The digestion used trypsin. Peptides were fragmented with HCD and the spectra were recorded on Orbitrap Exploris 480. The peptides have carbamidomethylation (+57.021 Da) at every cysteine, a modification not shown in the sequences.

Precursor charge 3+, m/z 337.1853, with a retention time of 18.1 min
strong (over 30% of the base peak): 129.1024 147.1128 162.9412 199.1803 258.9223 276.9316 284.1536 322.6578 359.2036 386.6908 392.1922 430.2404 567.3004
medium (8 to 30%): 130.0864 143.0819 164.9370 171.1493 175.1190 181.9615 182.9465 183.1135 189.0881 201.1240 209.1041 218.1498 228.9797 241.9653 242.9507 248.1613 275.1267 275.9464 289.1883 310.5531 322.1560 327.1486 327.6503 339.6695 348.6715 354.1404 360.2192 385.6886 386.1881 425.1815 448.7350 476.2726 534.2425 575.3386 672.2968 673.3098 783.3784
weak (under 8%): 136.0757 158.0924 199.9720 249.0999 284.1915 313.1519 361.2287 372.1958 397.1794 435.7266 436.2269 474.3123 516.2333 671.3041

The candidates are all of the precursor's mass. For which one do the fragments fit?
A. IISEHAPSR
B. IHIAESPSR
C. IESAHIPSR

Selected: A, IISEHAPSR. Matches among the b and y ions: 9 for A, 3 for B and 3 for C.

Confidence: 0.99
Peak identities:
158.0924,y1-NH3
175.1190,y1
199.1803,a2
284.1536,y5(2+)
339.6695,y6-H2O(2+)
348.6715,y6(2+)
354.1404,internal-SEH
359.2036,y3
392.1922,y7(2+)
425.1815,internal-SEHA
430.2404,y4
448.7350,y8(2+)
567.3004,y5
783.3784,y7